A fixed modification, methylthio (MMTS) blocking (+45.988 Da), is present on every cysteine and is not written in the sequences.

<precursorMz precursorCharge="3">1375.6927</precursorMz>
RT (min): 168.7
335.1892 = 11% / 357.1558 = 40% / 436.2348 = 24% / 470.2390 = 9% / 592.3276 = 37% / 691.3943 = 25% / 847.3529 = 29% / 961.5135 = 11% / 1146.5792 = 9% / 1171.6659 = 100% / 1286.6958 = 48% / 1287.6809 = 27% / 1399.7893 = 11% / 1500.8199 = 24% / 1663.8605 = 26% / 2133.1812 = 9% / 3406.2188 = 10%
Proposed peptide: DTLNAM(ox)NAPLQGYPTELFPMQLYTLDPLGNVVGVTSTK (90%)
Mods: oxidation on M6 | Molecular formula: C184H290N44O59S2 | Calculated mass: 4124.0486 Da | Cleavages seen: 11 of 37 | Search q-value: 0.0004 | Protein: ATP-dependent 6-phosphofructokinase subunit beta (PFK2, P16862) | Taxon: Saccharomyces cerevisiae | Neutral mass: 4124.056 Da | Order not fixed by the main ion series: D1-A8, P9-L22, P27-L28, G29-V31, G33-V34, S36-K38
Identified fragments:
y3 335.1892
int. PMQ 357.1558
y4 436.2348
int. PMQL 470.2390
y6 592.3276
y7 691.3943
b8 847.3529
y10 961.5135
y12 1171.6659
y13 1286.6958
y14 1399.7893
y15 1500.8199
y16 1663.8605

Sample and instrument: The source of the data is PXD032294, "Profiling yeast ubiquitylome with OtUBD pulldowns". The specimen is from Saccharomyces cerevisiae. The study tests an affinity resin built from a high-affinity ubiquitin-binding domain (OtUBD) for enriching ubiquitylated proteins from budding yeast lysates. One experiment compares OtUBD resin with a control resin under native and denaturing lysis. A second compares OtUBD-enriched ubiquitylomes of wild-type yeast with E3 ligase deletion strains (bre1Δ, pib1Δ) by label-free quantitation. Experimental condition: material: whole cell lysate, affinity pulldown eluate; medium: YPD; time: mid-exponential phase. Proteins were digested with trypsin. Spectrometer: Q Exactive.